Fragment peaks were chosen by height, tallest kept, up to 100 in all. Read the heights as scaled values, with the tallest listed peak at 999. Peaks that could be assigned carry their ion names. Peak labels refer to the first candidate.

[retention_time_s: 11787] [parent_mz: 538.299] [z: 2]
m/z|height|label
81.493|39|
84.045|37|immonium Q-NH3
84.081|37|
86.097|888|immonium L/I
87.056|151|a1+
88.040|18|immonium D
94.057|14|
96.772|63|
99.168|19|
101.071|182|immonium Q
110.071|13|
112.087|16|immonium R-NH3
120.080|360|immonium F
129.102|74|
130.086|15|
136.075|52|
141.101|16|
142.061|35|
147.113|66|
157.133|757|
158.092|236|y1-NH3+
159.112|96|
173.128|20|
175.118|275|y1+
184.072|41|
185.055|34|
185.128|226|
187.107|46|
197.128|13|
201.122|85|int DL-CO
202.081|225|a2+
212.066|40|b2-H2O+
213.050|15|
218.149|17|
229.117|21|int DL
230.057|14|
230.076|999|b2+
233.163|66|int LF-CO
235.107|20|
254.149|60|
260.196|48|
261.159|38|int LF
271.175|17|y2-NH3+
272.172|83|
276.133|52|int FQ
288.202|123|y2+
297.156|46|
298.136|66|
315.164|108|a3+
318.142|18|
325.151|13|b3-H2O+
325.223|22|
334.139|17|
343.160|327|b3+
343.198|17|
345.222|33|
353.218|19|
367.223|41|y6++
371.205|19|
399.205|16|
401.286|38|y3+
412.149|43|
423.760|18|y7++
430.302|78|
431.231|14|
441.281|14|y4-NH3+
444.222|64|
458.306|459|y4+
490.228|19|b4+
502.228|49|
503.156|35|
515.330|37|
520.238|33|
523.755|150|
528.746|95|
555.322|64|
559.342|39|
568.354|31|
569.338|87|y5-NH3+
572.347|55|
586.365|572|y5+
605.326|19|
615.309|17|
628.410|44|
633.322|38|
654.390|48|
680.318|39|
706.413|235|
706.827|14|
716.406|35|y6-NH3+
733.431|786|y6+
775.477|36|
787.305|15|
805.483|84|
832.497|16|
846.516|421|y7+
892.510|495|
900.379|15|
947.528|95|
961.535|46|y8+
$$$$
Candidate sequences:
* (+57.02)-GDLFQGLLR | 0.75
* GD(+57.02)LFQGLLR | 0.10
Positional isomers that this scan does not fully resolve.

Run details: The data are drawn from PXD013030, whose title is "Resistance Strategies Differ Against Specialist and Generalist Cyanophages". Sample conditions: organism: Synechococcus; treatment: cyanophage infection. The peptides result from digestion with trypsin. How were the spectra acquired? On Q Exactive, using HCD.